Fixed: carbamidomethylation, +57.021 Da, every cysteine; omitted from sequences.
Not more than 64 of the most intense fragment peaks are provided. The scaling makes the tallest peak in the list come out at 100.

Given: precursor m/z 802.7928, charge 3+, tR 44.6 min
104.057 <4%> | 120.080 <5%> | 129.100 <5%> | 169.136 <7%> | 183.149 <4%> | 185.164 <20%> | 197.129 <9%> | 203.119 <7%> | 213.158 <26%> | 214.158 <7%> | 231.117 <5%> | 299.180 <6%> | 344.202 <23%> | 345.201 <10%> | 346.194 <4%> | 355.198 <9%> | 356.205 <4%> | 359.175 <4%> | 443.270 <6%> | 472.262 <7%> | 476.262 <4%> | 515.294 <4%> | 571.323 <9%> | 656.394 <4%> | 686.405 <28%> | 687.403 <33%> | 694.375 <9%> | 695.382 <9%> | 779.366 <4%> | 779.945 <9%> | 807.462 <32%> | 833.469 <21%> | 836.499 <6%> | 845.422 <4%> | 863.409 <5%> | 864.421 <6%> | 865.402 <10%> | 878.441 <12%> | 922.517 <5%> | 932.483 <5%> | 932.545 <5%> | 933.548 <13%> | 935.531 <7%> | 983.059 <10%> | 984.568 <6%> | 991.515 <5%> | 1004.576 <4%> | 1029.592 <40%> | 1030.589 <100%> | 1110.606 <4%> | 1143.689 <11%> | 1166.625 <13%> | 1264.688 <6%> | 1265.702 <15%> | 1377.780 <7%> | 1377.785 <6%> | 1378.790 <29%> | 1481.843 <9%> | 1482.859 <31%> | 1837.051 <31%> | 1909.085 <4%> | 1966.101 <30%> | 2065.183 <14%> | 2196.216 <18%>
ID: LVMVGAPEKPLELPVFPLLMGR (confidence 0.99)
Elemental formula: C113H188N26O27S2; Precursor error: -0.5 ppm; Intensity explained: 30%; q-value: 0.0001; Observed mass: 2405.357 Da
Peak assignments: immonium F at 120.08 | a2 at 185.16 | b2 at 213.16 | b3 at 344.20 | PEK internal at 355.20 | MVGA internal at 359.18 | b4 at 443.27 | y4 at 476.26 | y9^2 at 515.29 | b6 at 571.32 | y6 at 686.41 | PEKPLE internal at 694.38 | y7 at 833.47 | y8 at 932.55 | b10-H2O at 1004.58 | y9 at 1029.59 | b12 at 1264.69 | b13 at 1377.78 | y13 at 1481.84

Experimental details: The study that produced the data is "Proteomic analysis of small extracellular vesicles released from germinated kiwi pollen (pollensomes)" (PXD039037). Derived from Actinidia chinensis. Conditions of this sample: material: extracellular vesicles from pollen; treatment: germinated pollen; medium: germination medium (10% sucrose, boric acid, calcium nitrate). Digested with trypsin. Instrument: TripleTOF 6600.